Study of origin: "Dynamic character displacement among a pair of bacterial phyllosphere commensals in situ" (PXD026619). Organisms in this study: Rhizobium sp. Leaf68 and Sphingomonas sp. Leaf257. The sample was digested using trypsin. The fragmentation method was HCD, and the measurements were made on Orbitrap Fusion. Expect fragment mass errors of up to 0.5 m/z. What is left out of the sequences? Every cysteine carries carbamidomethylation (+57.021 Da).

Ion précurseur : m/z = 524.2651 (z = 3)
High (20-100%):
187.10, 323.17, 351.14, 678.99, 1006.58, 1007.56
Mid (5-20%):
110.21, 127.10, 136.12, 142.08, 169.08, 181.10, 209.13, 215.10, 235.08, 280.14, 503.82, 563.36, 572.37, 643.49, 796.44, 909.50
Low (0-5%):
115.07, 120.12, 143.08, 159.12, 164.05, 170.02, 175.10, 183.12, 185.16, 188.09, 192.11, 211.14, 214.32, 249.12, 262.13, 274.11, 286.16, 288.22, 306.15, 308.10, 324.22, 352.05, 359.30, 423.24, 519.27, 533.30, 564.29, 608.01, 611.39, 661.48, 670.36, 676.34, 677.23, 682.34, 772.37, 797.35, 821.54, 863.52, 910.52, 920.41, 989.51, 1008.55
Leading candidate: DVAAAHPINYCALR
Estimated confidence: 0.99
PTMs: only the fixed ones | Molecular formula: C68H107N21O20S | Calculated monoisotopic mass: 1569.7722 Da | Share of listed intensity explained: 70% | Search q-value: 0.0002 | Residues the ladder does not order: D1-V2
Peaks accounted for: y1 at 175.10 | y2 at 288.22 | y3 at 359.30 | y4 at 519.27 | y5 at 682.34 | y6 at 796.44 | y7 at 909.50 | y8 at 1006.58 | y8^2 at 503.82 | y9^2 at 572.37 | y10^2 at 608.01 | y11^2 at 643.49 | y12^2 at 678.99 | b2 at 215.10 | b3 at 286.16 | y8-NH3 at 989.51 | y9-H2O^2 at 563.36 | a2 at 187.10 | H immonium at 110.21 | Y immonium at 136.12 | y6+i at 797.35 | y7+i at 910.52 | y8+i at 1007.56